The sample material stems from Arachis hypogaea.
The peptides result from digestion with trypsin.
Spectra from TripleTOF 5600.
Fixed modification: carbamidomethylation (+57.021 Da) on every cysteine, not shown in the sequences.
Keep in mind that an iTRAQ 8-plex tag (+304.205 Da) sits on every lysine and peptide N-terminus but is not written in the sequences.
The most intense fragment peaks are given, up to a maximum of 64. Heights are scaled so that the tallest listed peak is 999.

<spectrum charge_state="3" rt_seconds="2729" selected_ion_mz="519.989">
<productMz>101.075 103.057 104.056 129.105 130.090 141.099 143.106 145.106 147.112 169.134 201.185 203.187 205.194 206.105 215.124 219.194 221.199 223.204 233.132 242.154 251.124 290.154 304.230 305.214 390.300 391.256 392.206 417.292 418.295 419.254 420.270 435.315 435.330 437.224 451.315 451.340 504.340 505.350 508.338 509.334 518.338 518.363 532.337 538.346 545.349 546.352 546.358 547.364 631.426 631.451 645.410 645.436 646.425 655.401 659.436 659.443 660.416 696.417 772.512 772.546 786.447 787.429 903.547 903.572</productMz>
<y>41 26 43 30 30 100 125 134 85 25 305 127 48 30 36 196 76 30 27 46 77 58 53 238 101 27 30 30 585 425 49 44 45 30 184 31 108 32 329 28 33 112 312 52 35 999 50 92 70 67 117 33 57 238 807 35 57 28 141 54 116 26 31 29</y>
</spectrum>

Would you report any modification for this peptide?
No, none to report.

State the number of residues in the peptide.
It contains 8 residues.

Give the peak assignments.
y1 +K	451.315
y2 +G	508.338
y3 +F	655.401
y4 +M	786.447
b1 +L	418.295
b2 +Q	546.358
b3 +L	659.436
b4 +I	772.512
b5 +M	903.572
a1	390.300
a2	518.363
a3	631.451
Imm-M	104.056
cleaved tag	305.214

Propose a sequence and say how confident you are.
LQLIMFGK (very strong)

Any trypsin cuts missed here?
It has none.

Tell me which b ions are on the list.
b1, b2, b3, b4 and b5.

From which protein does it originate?
ADP/ATP translocase (Ahy_A08g039822, A0A445BXG0), residues 357 to 364.